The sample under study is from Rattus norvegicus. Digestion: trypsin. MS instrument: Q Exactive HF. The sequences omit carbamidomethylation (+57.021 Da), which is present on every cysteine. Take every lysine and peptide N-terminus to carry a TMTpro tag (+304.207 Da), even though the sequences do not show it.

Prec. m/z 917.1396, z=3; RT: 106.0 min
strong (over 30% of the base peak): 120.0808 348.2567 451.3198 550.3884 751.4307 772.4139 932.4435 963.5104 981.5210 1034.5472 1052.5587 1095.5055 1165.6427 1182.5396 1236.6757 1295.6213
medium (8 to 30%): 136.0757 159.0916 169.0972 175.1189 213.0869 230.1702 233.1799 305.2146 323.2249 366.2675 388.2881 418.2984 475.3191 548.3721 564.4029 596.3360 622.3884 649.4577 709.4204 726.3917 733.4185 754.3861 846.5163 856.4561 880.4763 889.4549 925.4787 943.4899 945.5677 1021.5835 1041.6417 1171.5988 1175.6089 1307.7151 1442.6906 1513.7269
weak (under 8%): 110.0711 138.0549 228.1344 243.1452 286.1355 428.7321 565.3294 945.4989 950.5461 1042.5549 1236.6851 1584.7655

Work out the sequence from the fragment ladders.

Precursor: m/z 917.1396; charge: 3+; neutral mass: 2748.397 Da.

y ions, from the C-terminus, starting at water plus a proton (19.018):
y1 175.1189: +156.1011 = R
y 772.4139: +597.2950 = an unassigned stretch
y 932.4435: +160.0296 = C(+57.02)
y 1095.5055: +163.0620 = Y
y 1182.5396: +87.0341 = S
y 1295.6213: +113.0817 = L/I
y 1442.6906: +147.0693 = F
y 1513.7269: +71.0363 = A
y 1584.7655: +71.0386 = A
Final y -> MH+: 1164.64 = an unassigned stretch

For the b series, read from the N-terminus and start from a proton (1.007):
b2 475.3191: +474.3118 = maybe A + V, or G + L/I, after taking off the terminal +304.21; order not shown
b3 622.3884: +147.0693 = F
b4 751.4307: +129.0423 = E
b5 880.4763: +129.0456 = E
b6 981.5210: +101.0447 = T
b7 1052.5587: +71.0377 = A
b8 1165.6427: +113.0840 = L/I
b9 1236.6757: +71.0330 = A
b10 1307.7151: +71.0394 = A

What the steps support is <474.3118>FEETALAAFLSYC<597.2950>R; they leave the rest open. Mass does not tell L from I, so L stands for either.

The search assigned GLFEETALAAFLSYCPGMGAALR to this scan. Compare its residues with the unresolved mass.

474.3118 = (tmtpro)-GL (calculated 474.313)
597.2950 = PGMGAAL (calculated 597.294)
Total: 2748.394 Da calculated, 2748.397 Da from the precursor.

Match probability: 98%
Fragment annotation: immonium F = 120.0808 | immonium Y = 136.0757 | y1 = 175.1189 | whole tag = 305.2146 | b2 = 475.3191 | b3 = 622.3884 | b4-H2O = 733.4185 | b4 = 751.4307 | y8 = 772.4139 | b5 = 880.4763 | y9 = 932.4435 | b6-H2O = 963.5104 | b6 = 981.5210 | b7-H2O = 1034.5472 | b7 = 1052.5587 | y10 = 1095.5055 | b8 = 1165.6427 | y11 = 1182.5396 | b9 = 1236.6757 | y12 = 1295.6213 | b10 = 1307.7151 | y13 = 1442.6906 | y14 = 1513.7269 | y15 = 1584.7655